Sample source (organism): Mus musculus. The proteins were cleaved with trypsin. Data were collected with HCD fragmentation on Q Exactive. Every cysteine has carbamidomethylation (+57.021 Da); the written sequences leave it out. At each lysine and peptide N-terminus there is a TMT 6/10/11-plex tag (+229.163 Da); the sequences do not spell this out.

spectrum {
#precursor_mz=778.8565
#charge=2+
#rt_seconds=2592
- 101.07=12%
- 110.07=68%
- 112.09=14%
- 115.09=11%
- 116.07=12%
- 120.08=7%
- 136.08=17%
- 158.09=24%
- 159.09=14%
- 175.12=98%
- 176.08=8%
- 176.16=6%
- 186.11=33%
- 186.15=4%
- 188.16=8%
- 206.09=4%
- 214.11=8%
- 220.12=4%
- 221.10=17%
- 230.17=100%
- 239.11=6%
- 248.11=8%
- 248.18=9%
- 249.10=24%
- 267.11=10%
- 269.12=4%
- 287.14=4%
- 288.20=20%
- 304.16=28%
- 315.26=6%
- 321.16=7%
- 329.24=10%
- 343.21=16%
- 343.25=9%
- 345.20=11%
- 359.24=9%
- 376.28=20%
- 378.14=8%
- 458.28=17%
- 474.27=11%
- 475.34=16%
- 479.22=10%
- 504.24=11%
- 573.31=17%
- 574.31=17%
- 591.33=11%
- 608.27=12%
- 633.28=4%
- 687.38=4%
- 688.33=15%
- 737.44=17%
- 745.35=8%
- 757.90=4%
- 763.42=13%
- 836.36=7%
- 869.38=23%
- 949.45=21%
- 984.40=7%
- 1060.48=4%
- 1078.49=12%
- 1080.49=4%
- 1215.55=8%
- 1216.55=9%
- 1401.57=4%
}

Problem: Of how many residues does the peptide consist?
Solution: Peptide length = 11 residues.

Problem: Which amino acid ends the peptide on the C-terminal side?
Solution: The residue is arginine (R).

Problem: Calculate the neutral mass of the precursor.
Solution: 1555.698 Da, where the mass equals 2 times (m/z − 1.00728).

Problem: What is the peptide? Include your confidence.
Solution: IDDN(deam)GWGCAYR
Confidence: secure, 99%

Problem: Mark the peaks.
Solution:
y1 +R	175.12
y7	869.38
y8 +N(deam)	984.40
b1 +I	343.25
b2 +D	458.28
b3 +D	573.31
b4 +N(deam)	688.33
b5 +G	745.35
y1-NH3	158.09
y2-NH3	321.16
a1	315.26
immonium R-NH3	112.09
immonium Y	136.08
immonium W	159.09
cleaved tag	230.17

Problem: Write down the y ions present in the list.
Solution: y1, y7 and y8.